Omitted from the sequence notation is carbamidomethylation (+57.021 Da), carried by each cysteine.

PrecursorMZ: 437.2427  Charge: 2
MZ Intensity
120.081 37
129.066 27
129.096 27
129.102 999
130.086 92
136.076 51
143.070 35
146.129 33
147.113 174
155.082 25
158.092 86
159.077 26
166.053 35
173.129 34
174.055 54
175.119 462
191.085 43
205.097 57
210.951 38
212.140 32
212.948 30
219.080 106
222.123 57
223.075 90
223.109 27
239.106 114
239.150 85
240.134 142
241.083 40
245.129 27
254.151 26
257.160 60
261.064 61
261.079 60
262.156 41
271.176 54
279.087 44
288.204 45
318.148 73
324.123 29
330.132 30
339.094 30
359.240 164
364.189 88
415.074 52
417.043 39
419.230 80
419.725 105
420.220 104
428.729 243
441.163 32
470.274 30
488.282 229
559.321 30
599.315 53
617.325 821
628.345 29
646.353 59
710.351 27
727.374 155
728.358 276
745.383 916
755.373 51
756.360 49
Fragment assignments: 175.119 y_1; 288.204 y_2; 359.240 y_3; 488.282 y_4; 617.325 y_5; 745.383 y_6; 257.160 b_2; 158.092 y_1-NH3; 271.176 y_2-NH3; 470.274 y_4-H2O; 599.315 y_5-H2O; 727.374 y_6-H2O; 728.358 y_6-NH3; 364.189 y_6-H2O++; 239.150 b_2-H2O; 240.134 b_2-NH3; 428.729 p-NH3++; 330.132 EEA internal
Interpretation: KQEEALR
How sure: secure, 99%
Also possible: none
Monoisotopic mass: 872.4716 Da
Matched intensity: 54%
Backbone bonds with an ion: 6 of 6
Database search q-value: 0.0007
Species: Homo sapiens
Neutral mass: 872.471 Da
Order taken from the database: none

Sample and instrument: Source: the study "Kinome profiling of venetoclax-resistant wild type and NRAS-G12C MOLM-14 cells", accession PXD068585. Organism of origin: Homo sapiens. Sample details: strain: MOLM-14; material: cells; genotype: NRAS G12C; extract: multiplexed kinase inhibitor bead enrichment. Proteolysis: trypsin. The instrument in this experiment was Q Exactive HF; ions were fragmented by HCD.